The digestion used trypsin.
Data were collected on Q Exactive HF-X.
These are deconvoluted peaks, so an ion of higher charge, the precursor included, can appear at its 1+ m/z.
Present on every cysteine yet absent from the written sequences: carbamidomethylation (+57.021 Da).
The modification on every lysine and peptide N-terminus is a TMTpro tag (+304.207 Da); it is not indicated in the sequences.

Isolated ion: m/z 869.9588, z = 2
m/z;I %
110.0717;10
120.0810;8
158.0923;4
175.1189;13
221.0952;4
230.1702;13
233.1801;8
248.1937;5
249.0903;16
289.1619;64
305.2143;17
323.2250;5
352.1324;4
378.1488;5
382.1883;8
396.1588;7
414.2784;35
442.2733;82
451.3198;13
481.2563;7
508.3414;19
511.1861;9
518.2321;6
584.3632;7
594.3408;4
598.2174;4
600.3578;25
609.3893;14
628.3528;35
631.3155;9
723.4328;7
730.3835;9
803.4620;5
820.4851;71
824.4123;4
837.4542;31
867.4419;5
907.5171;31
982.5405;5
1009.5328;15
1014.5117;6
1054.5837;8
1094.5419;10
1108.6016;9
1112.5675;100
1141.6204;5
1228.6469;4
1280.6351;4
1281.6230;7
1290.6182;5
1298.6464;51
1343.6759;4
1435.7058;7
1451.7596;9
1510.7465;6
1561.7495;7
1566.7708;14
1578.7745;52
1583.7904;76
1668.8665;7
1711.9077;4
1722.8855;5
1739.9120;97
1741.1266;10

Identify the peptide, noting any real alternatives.
HWPFHVINDGGR (confidence 99%)

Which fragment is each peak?
175.12 -> y1, 289.16 -> y3, 518.23 -> y5, 631.32 -> y6, 730.38 -> y7, 867.44 -> y8, 1014.51 -> y9, 442.27 -> b1, 628.35 -> b2, 1009.53 -> b5, 1108.60 -> b6, 158.09 -> y1-NH3, 1094.54 -> y10-NH3, 414.28 -> a1, 600.36 -> a2, 382.19 -> internal PFH, 481.26 -> internal PFHV, 594.34 -> internal PFHVI, 110.07 -> imm. H, 120.08 -> imm. F, 305.21 -> tag ion

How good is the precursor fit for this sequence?
The theoretical m/z is 869.9585, which gives an error of +0.4 ppm.